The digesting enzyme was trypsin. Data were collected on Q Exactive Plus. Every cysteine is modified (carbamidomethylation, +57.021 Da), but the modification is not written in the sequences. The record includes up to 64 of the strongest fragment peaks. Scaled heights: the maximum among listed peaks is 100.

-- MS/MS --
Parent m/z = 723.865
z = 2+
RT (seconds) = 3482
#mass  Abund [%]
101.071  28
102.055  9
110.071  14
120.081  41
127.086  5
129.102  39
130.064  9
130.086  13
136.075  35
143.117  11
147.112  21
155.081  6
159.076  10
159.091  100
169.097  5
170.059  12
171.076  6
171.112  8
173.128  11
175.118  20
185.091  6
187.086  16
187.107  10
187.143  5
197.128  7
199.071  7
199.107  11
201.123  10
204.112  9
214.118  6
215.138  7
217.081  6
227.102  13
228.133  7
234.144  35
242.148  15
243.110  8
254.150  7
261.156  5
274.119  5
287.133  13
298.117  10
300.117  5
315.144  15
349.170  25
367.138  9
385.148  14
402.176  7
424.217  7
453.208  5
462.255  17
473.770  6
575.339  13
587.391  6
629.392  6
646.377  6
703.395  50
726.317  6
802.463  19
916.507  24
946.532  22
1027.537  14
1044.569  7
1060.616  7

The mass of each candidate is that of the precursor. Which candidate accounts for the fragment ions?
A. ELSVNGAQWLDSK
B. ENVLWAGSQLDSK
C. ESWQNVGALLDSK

ESWQNVGALLDSK, labeled C.

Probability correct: 99%
Fragment ions: 101.07 (Imm-Q); 102.06 (a1); 129.10 (y1-H2O); 130.09 (y1-NH3); 147.11 (y1); 159.09 (Imm-W); 199.07 (b2-H2O); 214.12 (int(NV)); 217.08 (b2); 228.13 (int(VGA)); 234.14 (y2); 242.15 (int(GAL)); 243.11 (int(QN)); 274.12 (int(SW)); 315.14 (int(WQ)); 349.17 (y3); 385.15 (b3-H2O); 402.18 (int(SWQ)); 462.26 (y4); 575.34 (y5); 646.38 (y6); 703.40 (y7); 726.32 (b6-H2O); 802.46 (y8); 916.51 (y9); 1027.54 (y10-NH3); 1044.57 (y10)